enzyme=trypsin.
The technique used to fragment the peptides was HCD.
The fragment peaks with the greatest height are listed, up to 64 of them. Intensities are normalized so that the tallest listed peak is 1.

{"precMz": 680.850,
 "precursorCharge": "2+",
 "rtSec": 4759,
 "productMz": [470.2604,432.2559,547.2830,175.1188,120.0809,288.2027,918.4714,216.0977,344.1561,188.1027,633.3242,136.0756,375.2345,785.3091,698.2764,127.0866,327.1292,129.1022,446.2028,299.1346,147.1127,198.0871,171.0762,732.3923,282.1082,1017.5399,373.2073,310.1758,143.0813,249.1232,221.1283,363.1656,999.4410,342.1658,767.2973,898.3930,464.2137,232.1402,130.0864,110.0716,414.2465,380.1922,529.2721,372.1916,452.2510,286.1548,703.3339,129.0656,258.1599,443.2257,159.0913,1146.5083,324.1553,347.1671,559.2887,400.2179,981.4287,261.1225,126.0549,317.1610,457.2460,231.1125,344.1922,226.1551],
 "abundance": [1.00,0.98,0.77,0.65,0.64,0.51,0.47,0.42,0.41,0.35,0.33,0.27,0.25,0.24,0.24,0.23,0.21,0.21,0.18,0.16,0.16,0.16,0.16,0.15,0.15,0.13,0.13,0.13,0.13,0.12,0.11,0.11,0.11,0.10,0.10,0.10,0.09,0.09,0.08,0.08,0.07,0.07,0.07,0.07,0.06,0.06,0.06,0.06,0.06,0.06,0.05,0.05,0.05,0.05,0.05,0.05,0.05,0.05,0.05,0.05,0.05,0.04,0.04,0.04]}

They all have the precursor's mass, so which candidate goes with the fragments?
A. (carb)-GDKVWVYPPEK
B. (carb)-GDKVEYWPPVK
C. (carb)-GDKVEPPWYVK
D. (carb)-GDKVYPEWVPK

A, peptide (carb)-GDKVWVYPPEK. b and y ions matched to peaks: 9 for A, 5 for B, 5 for C and 6 for D.

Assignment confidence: highly likely
Fragment matches: 470.26 y4; 918.47 y7; 344.16 b3; 633.32 y5; 136.08 imm(Y); 327.13 b3-NH3; 129.10 y1-H2O; 147.11 y1; 732.39 y6; 1017.54 y8; 373.21 y3; 130.09 y1-NH3; 414.25 int. KVW; 452.25 y4-H2O; 443.23 b4; 159.09 imm(W); 324.16 int. PPE; 457.25 int. VYPP